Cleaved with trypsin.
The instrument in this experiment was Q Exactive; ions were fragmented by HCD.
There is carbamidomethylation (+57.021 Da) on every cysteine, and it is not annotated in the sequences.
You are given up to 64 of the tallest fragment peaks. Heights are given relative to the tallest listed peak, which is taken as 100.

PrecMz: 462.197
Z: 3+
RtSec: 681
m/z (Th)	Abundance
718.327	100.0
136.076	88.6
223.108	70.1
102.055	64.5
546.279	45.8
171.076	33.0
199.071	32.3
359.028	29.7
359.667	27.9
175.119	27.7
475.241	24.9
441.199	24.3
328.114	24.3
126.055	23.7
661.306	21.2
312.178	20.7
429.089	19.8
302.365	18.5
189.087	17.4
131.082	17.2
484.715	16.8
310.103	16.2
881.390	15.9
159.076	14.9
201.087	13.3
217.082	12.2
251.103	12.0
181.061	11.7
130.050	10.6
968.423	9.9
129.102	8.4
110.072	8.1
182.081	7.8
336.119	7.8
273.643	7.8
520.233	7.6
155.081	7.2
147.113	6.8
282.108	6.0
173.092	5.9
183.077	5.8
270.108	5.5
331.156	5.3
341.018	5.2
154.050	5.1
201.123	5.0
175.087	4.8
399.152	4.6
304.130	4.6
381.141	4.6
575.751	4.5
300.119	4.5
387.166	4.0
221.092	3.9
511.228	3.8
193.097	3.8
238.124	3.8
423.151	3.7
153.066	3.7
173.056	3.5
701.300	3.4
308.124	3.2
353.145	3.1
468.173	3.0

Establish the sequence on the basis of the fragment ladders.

With m/z 462.197 and charge 3+, the precursor has a neutral mass of 1383.569 Da.

Reading from the C-terminal end, the y series starts at water plus a proton (19.018):
y1 175.119: +156.101 = R
y2 312.178: +137.059 = H
y3 475.241: +163.063 = Y
y4 546.279: +71.038 = A
y5 661.306: +115.027 = D
y6 718.327: +57.021 = G
y7 881.390: +163.063 = Y
y8 968.423: +87.033 = S
How far from the last y ion to MH+? 416.15 = a gap (residues unknown)

What the steps support is [416.15 Da]SYGDAYHR; they leave the rest open.

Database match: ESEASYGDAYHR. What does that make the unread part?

416.15: ESEA, 416.154 by calculation
Calculated mass 1383.569 Da; observed 1383.569 Da.

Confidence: 0.99
Peak identities:
m/z 102.06: a1
m/z 110.07: Imm-H
m/z 131.08: int(AS-CO)
m/z 136.08: Imm-Y
m/z 159.08: int(AS)
m/z 173.06: int(GD)
m/z 173.09: int(EA-CO)
m/z 175.12: y1
m/z 183.08: int(EA-H2O)
m/z 189.09: a2
m/z 193.10: int(YG-CO)
m/z 199.07: b2-H2O
m/z 201.09: int(EA)
m/z 217.08: b2
m/z 221.09: int(YG)
m/z 223.11: int(SY-CO)
m/z 238.12: y3²⁺
m/z 251.10: int(SY)
m/z 273.64: y4²⁺
m/z 308.12: int(SYG)
m/z 312.18: y2
m/z 328.11: b3-H2O
m/z 331.16: y5²⁺
m/z 336.12: int(YGD)
m/z 359.67: y6²⁺
m/z 399.15: b4-H2O
m/z 423.15: int(SYGD)
m/z 441.20: y7²⁺
m/z 475.24: y3
m/z 484.72: y8²⁺
m/z 511.23: y9-H2O²⁺
m/z 520.23: y9²⁺
m/z 546.28: y4
m/z 575.75: y10-H2O²⁺
m/z 661.31: y5
m/z 701.30: y6-NH3
m/z 718.33: y6
m/z 881.39: y7
m/z 968.42: y8